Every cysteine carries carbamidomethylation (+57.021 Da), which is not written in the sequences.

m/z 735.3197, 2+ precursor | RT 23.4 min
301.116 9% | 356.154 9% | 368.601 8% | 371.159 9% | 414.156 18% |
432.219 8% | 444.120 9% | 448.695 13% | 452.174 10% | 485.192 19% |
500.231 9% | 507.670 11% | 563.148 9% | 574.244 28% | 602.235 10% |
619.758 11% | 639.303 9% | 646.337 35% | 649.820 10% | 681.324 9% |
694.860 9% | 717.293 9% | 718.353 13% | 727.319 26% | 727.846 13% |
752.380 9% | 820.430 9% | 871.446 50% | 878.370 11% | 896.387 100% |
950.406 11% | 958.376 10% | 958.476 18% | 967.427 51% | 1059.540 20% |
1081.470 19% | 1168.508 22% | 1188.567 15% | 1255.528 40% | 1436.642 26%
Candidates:
1. DVSSNACPGSNSFK: 0.90
Molecular formula: C59H92N18O24S
Theoretical neutral mass: 1468.6253 Da
Precursor error: -0.3 ppm
Explained intensity: 50%
Backbone bonds with an ion: 6 of 13
Protein match: Fish-egg lectin-like (LOC113068356, A0A6P6MKE2)
Residues: 167-180
Measured neutral mass: 1468.625 Da
Order not shown by the fragments: D1-V2, C7-P8, G9-K14
Peak annotations:
| m/z | ion |
|---|---|
| 639.303 | y6 |
| 896.387 | y8 |
| 448.695 | y8²⁺ |
| 967.427 | y9 |
| 1081.470 | y10 |
| 1168.508 | y11 |
| 1255.528 | y12 |
| 574.244 | b6 |
| 718.353 | y7-H2O |
| 878.370 | y8-H2O |
| 950.406 | y9-NH3 |
| 619.758 | y12-NH3²⁺ |
| 371.159 | b4-H2O |
| 485.192 | b5-H2O |
| 356.154 | internal-PGSN |

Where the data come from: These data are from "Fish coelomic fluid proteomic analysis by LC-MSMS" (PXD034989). Cleaved with trypsin. Instrument for these spectra: timsTOF Pro.